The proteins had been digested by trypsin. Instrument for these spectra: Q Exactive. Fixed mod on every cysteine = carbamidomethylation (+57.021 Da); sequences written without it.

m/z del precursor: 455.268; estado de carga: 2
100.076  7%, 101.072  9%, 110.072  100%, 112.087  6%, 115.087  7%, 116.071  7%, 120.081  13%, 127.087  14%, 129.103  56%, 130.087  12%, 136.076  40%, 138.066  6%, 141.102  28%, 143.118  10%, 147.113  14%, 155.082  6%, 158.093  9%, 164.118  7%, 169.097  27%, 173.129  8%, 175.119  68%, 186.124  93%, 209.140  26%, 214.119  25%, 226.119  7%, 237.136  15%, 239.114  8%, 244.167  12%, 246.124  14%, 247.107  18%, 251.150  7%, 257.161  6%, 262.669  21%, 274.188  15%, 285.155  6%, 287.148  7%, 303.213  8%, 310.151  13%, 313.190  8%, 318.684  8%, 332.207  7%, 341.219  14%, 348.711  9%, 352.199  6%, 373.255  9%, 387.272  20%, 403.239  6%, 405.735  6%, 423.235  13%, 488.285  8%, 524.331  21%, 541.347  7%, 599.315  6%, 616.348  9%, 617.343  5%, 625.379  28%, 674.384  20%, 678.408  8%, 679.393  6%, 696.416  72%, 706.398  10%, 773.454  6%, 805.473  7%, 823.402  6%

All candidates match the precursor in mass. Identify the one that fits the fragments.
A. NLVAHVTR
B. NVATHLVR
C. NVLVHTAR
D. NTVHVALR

B; NVATHLVR.

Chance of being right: 0.99
Marked peaks: H immonium 110.072, R-NH3 immonium 112.087, y1-NH3 158.093, y1 175.119, a2 186.124, b2 214.119, int. TH 239.114, int. HL 251.150, a3 257.161, y4²⁺ 262.669, y2 274.188, b3 285.155, int. ATH 310.151, y5²⁺ 313.190, y6²⁺ 348.711, int. THL 352.199, y3 387.272, int. ATHL 423.235, y4 524.331, y5 625.379, y6-H2O 678.408, y6-NH3 679.393, y6 696.416